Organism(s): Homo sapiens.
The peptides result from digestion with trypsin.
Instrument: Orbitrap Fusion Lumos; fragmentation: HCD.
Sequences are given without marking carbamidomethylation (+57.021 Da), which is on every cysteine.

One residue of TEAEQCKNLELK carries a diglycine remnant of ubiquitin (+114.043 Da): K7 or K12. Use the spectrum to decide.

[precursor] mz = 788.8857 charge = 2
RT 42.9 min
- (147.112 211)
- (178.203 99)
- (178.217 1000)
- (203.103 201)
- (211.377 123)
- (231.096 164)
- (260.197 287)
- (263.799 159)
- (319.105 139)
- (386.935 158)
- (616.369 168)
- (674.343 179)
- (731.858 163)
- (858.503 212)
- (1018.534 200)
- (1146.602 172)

The modification is on K7: TEAEQCK[GG]NLELK. K7 accounts for y1 at 147.112 and y2 at 260.197, which K12 cannot do.

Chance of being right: 99%
Peak identities: 147.11 y1; 203.10 a2; 231.10 b2; 260.20 y2; 616.37 y5; 858.50 y6; 1018.53 y7; 1146.60 y8